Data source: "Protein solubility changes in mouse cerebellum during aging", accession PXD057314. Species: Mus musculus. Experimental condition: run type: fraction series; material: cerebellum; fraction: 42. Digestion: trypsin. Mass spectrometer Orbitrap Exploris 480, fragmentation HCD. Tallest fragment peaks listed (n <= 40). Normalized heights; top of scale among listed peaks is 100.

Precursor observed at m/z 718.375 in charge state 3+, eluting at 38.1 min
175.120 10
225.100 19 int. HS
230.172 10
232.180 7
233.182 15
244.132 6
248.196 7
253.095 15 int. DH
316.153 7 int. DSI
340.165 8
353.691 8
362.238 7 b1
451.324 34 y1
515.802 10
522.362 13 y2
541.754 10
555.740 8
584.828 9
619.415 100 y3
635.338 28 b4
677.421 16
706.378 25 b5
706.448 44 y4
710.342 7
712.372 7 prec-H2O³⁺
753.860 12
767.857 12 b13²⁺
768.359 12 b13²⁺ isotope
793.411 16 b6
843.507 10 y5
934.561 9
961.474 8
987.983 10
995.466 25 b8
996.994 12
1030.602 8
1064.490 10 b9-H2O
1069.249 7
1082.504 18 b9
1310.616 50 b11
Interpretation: [+304.2071]-GSGEASSDSIDHSPAK[+304.2071] (almost certain)
PTMs: a TMTpro tag on the N-terminus and a TMTpro tag on K16 | Chemical formula: C77[13C]14H147N21[15N]4O34 | Theoretical neutral mass: 2152.0893 Da | Matched intensity: 70% | Protein match: Histone-lysine N-methyltransferase SUV39H2 (Suv39h2, Q9EQQ0) | Taxon: Mus musculus | Neutral mass: 2152.103 Da